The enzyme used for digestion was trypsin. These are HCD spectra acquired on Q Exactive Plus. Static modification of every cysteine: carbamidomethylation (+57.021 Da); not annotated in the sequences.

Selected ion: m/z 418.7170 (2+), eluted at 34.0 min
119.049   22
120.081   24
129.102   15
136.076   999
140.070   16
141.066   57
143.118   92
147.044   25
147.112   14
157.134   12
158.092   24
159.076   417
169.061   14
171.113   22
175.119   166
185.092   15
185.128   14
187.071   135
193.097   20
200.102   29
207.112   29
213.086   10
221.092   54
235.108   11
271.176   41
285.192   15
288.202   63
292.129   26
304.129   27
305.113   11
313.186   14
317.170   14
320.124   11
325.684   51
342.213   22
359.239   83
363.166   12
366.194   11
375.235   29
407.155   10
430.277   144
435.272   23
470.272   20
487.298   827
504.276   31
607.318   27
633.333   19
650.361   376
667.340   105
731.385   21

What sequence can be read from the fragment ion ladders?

The neutral mass calculated from the precursor m/z 418.7170 and charge 2+ is 835.419 Da.

y ions in order from the C-terminus, measured from water plus a proton (19.018):
y1 175.119: +156.101 = R
y2 288.202: +113.083 = L/I
y3 359.239: +71.037 = A
y4 430.277: +71.038 = A
y5 487.298: +57.021 = G
y6 650.361: +163.063 = Y
The last y ion falls 186.07 short of MH+, which corresponds to a gap consistent with W, or A + D, or E + G

b fragments, read from the N-terminus, starting with one proton (1.007):
b(n) 187.071: +186.064 = a gap consistent with W, or A + D, or E + G
b(n) 407.155: +220.084 = a gap consistent with G + Y

Together the steps give [186.064 Da]YGAALR, with each open stretch written as its mass. L is written for L/I.

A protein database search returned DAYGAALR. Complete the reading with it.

186.064 Da is DA, whose residues add up to 186.064.
Peptide mass: 835.419 Da (calculated).

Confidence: 99%
Peak annotations:
136.076: Imm-Y
157.134: AL-28 internal
158.092: y1-17
159.076: a2
169.061: b2-18
175.119: y1
185.128: AL internal
187.071: b2
193.097: YG-28 internal
200.102: GAA internal
207.112: AY-28 internal
221.092: YG internal
235.108: AY internal
271.176: y2-17
288.202: y2
292.129: AYG internal
313.186: GAAL internal
317.170: y6-17(2+)
325.684: y6(2+)
342.213: y3-17
359.239: y3
363.166: AYGA internal
407.155: b4
430.277: y4
470.272: y5-17
487.298: y5
633.333: y6-17
650.361: y6